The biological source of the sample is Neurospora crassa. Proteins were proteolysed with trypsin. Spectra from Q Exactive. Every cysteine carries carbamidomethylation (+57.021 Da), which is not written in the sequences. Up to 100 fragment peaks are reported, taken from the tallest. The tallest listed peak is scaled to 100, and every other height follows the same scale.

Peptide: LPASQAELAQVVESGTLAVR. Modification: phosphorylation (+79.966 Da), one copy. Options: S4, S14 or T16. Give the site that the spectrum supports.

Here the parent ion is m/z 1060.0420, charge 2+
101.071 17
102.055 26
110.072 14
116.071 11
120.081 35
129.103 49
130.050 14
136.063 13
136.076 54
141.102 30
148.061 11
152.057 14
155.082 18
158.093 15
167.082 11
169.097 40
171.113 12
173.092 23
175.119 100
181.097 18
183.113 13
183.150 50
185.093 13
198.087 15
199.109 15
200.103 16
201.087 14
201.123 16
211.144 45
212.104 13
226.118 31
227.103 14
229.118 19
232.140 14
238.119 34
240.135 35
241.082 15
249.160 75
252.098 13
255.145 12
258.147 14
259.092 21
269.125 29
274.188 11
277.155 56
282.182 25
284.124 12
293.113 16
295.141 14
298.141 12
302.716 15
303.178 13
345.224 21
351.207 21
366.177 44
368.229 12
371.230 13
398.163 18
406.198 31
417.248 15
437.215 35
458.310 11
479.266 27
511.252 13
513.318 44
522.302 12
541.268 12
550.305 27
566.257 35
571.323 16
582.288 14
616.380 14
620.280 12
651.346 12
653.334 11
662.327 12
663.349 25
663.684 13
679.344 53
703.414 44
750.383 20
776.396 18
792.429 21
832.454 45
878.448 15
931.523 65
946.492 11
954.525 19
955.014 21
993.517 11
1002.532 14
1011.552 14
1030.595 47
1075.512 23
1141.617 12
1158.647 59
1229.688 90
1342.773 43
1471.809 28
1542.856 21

Take y9 at 931.523, y11 at 1158.647 and y12 at 1229.688: this evidence fits S4 and not S14. Take y9 at 931.523, y11 at 1158.647 and y12 at 1229.688: this evidence fits S4 and not T16. The modification lies on S4, hence LPAS(+79.97)QAELAQVVESGTLAVR.

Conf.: very strong
Fragment assignments: 175.119 -> y1, 274.188 -> y2, 345.224 -> y3, 458.310 -> y4, 616.380 -> y6, 703.414 -> y7, 832.454 -> y8, 931.523 -> y9, 1030.595 -> y10, 1158.647 -> y11, 1229.688 -> y12, 1342.773 -> y13, 1471.809 -> y14, 1542.856 -> y15, 211.144 -> b2, 282.182 -> b3, 158.093 -> y1-NH3, 1141.617 -> y11-NH3, 571.323 -> y11-NH3^2, 954.525 -> y19-H3PO4^2, 351.207 -> b4-H3PO4, 479.266 -> b5-H3PO4, 550.305 -> b6-H3PO4, 679.344 -> b7-H3PO4, 792.429 -> b8-H3PO4, 183.150 -> a2, 101.071 -> immonium Q, 102.055 -> immonium E